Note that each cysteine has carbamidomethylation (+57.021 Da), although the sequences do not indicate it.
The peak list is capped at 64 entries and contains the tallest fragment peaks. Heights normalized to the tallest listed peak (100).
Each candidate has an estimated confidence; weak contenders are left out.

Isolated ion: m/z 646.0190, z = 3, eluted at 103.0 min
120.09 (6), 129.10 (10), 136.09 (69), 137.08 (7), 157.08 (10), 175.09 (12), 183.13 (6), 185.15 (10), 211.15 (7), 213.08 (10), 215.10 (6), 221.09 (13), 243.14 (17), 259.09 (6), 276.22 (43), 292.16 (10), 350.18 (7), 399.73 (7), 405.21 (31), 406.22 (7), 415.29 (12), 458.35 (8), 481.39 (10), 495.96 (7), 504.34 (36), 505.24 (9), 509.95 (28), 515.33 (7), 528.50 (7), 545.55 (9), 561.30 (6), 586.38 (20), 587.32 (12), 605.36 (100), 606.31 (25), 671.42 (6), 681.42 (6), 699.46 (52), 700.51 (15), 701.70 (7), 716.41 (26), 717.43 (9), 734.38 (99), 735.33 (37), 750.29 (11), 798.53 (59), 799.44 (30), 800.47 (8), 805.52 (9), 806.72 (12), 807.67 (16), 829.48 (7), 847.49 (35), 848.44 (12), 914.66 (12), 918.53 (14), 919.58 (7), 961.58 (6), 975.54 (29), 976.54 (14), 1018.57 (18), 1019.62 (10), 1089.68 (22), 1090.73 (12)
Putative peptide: KSVAEAIVYGALETVETR (very high)
PTMs: none
Elemental formula: C85H142N22O29
Theoretical neutral mass: 1935.0313 Da
Precursor error: +2.0 ppm
Intensity explained: 80%
Bond coverage: 13 of 17
Order not shown by the fragments: K1-E5
Fragment annotation: 136.09 (imm(Y)); 157.08 (y1-H2O); 175.09 (y1); 259.09 (y2-NH3); 276.22 (y2); 350.18 (b7²⁺); 399.73 (b8²⁺); 405.21 (y3); 406.22 (y3 iso1); 481.39 (b9²⁺); 504.34 (y4); 505.24 (y4 iso1); 509.95 (b10²⁺); 515.33 (b5); 545.55 (b11²⁺); 586.38 (b6); 605.36 (y5); 606.31 (y5 iso1); 671.42 (a7); 681.42 (b7-H2O); 699.46 (b7); 700.51 (b7 iso1); 716.41 (y6-H2O); 734.38 (y6); 735.33 (y6 iso1); 798.53 (b8); 799.44 (b8 iso1); 829.48 (y7-H2O); 847.49 (y7); 848.44 (y7 iso1); 918.53 (y8); 919.58 (y8 iso1); 961.58 (b9); 975.54 (y9); 976.54 (y9 iso1); 1018.57 (b10); 1019.62 (b10 iso1); 1089.68 (b11); 1090.73 (b11 iso1)

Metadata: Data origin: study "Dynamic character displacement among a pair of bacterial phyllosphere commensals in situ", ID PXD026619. Species in the dataset: Rhizobium sp. Leaf68 and Sphingomonas sp. Leaf257. The protein sample was treated with trypsin for digestion. Instrument used: Orbitrap Fusion. Fragmentation used: HCD. Expect fragment mass errors of up to 0.5 m/z.